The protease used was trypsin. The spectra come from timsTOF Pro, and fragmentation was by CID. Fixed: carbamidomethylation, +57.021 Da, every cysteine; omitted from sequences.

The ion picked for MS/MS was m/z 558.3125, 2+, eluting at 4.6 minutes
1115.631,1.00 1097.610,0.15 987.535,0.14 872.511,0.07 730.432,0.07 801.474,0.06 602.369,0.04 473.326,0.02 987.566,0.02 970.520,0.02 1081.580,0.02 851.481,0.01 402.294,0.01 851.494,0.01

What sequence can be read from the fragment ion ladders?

Precursor m/z 558.3125 at 2+ works out to 1114.610 Da neutral mass.

y ladder (C-terminus first), start = water + proton (19.018):
y 473.326: +454.308 = an unread stretch
y 602.369: +129.043 = E
y 730.432: +128.063 = Q
y 801.474: +71.042 = A
y 872.511: +71.037 = A
y 987.535: +115.024 = D
Gap between the last y ion and the whole peptide (MH+): 128.08 = K

What the steps support is KDAAQE[gap 454.308]; they leave the rest open.

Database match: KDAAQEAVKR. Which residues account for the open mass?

AVKR accounts for the 454.308 gap (calc. 454.302).
Total: 1114.609 Da calculated, 1114.610 Da from the precursor.

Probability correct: 99%
Interpreted peaks: 473.326 = y_4+ | 602.369 = y_5+ | 730.432 = y_6+ | 801.474 = y_7+ | 872.511 = y_8+ | 987.535 = y_9+ | 1115.631 = precursor+